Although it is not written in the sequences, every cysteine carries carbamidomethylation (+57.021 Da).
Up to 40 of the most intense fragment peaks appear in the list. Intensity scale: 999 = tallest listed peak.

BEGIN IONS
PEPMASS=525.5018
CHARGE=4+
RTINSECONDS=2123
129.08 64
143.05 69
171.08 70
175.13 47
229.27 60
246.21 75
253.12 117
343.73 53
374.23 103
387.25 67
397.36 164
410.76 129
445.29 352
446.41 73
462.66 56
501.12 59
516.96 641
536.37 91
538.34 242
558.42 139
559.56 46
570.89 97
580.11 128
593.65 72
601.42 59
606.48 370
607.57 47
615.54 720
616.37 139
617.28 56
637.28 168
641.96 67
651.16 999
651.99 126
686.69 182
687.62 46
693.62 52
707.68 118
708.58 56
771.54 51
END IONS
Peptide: HDPHCDHTASAAIAGLAQAR (very strong, 99%)
Monoisotopic mass: 2097.9763 Da | Error: +0.9 ppm | Bond coverage: 12 of 19 | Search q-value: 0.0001 | Observed mass: 2097.978 Da | Order not shown by the fragments: H1-D2, P3-H4, C5-A9, A14-G15
Matched peaks:
* 175.13 = y1
* 229.27 = y2-NH3
* 246.21 = y2
* 253.12 = b2
* 343.73 = y7++
* 374.23 = y3
* 410.76 = b11+++
* 445.29 = y4
* 446.41 = y4 isotope
* 536.37 = b9++
* 538.34 = y16+++
* 558.42 = y5
* 559.56 = y5 isotope
* 570.89 = b10-H2O++
* 580.11 = b10++
* 606.48 = b11-H2O++
* 615.54 = y6 or b11++
* 651.16 = b12++
* 707.68 = b13++
* 771.54 = b15++

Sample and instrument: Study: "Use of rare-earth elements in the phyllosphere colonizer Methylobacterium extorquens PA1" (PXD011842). Taxonomy: Methylorubrum extorquens PA1. The digestion used trypsin. The instrument was Orbitrap Fusion, and the fragmentation method was HCD. Expect fragment mass errors of up to 0.5 m/z.